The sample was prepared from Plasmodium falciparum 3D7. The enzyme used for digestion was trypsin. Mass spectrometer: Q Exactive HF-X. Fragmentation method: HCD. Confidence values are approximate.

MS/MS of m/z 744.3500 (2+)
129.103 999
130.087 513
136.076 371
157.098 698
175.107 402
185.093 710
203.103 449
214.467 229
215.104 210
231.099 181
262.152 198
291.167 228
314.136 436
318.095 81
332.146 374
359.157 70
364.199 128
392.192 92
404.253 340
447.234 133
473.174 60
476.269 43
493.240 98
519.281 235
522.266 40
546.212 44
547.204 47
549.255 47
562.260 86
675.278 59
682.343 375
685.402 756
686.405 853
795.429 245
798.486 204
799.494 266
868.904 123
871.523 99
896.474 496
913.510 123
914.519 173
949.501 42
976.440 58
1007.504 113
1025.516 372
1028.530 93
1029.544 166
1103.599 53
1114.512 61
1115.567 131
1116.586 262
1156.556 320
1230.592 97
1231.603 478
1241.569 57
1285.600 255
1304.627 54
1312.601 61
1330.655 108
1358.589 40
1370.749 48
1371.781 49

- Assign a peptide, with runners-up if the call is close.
  TTEMETLYDLGSK
Chance of being right: 0.99

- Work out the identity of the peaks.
  291.167: y3 +GSK
404.253: y4 +L
519.281: y5 +D
682.343: y6 +Y
795.429: y7 +L
896.474: y8 +T
1025.516: y9 +E
1156.556: y10 +M
1285.600: y11 +E
203.103: b2 +TT
332.146: b3 +E
129.103: y1-H2O
130.087: y1-NH3
1007.504: y9-H2O
185.093: b2-H2O
314.136: b3-H2O
175.107: a2
231.099: TE internal
136.076: Imm-Y

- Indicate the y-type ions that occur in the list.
  y3, y4, y5, y6, y7, y8, y9, y10 and y11.

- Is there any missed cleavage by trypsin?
  Missed sites: 0.

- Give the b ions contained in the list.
  b2 and b3.

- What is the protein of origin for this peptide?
  RuvB-like helicase (PF3D7_1362200, Q8ID85), residues 162 to 174 (shared; other genes: 1).